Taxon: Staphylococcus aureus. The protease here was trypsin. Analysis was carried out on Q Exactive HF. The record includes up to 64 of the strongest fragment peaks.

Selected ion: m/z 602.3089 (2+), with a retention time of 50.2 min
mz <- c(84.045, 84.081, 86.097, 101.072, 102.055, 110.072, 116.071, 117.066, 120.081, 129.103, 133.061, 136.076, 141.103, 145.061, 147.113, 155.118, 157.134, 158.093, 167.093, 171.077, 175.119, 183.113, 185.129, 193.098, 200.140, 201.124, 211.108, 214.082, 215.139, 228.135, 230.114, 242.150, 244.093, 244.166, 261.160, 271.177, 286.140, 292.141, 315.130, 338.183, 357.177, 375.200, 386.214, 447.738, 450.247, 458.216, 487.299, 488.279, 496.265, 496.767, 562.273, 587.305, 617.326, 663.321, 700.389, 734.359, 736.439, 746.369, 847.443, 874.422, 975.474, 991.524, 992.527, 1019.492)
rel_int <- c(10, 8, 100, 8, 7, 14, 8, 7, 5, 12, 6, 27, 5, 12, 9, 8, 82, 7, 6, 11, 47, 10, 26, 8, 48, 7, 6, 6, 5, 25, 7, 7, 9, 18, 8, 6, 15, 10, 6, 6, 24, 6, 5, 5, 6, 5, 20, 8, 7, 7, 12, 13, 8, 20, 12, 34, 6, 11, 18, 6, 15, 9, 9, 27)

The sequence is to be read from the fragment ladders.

The precursor ion at m/z 602.3089 carries charge 2+, so its neutral mass is 1202.603 Da.

y fragments, read from the C-terminus, starting with one water and one proton (19.018):
y1 175.119: +156.101 = R
y2 338.183: +163.064 = Y
y4 562.273: +224.090 = perhaps H + S (order unknown)
y5 663.321: +101.048 = T
y6 734.359: +71.038 = A
y7 847.443: +113.084 = L/I
y9 1019.492: +172.049 = perhaps D + G (order unknown)
Interval from the last y ion to the full peptide (MH+): 184.12 = perhaps A + L/I (order unknown)

Here is the b series, read from the N-terminus and starting from a proton (1.007):
b2 185.129: +184.122 = perhaps A + L/I (order unknown)
b3 242.150: +57.021 = G
b4 357.177: +115.027 = D

So far the sequence reads <184.122>GDLAT<224.090>YR, with masses in place of the unread parts. L = Leu or Ile.

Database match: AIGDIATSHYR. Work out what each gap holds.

184.122: AI, 184.121 by calculation
224.090: SH, 224.091 by calculation
The whole peptide comes to 1202.604 Da, against 1202.603 measured.

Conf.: near certain
Assignments: imm. L/I (86.097); a2 (157.134); y1 (175.119); y6 (734.359); imm. Y (136.076); y9 (1019.492); b2 (185.129); b4 (357.177); y5 (663.321); y7 (847.443); IGD internal (286.140); imm. H (110.072); y4 (562.273); y1-NH3 (158.093); b3 (242.150); y2 (338.183); y3-NH3 (458.216)